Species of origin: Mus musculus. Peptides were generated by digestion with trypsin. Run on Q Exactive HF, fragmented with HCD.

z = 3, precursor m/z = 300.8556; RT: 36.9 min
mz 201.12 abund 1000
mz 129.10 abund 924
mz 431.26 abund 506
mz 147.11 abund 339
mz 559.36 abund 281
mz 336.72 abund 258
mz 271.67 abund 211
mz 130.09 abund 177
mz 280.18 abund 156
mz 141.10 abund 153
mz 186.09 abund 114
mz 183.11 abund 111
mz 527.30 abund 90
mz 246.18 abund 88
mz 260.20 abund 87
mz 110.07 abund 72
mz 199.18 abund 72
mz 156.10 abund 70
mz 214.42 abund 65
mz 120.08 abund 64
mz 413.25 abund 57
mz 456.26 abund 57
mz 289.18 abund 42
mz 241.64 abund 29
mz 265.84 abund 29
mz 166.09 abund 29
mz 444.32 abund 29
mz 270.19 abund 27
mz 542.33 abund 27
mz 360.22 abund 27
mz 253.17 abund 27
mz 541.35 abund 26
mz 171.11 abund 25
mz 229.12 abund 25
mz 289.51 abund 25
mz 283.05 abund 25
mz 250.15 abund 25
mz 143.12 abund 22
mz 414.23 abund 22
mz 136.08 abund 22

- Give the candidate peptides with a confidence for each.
  DLLKANVK [99%]

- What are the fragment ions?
  147.11 (y1); 246.18 (y2); 360.22 (y3); 431.26 (y4); 559.36 (y5); 280.18 (y5++); 336.72 (y6++); 229.12 (b2); 129.10 (y1-H2O); 130.09 (y1-NH3); 413.25 (y4-H2O); 542.33 (y5-NH3); 271.67 (y5-NH3++); 201.12 (a2); 186.09 (AN internal)

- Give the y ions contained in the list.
  y1, y2, y3, y4, y5 and y6.

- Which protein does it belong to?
  Malate dehydrogenase, cytoplasmic (Mdh1, P14152), residues 100 to 107.

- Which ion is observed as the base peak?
  m/z 201.12 corresponds to a2, i.e. the first 2 residues (DL), charge 1+, minus CO.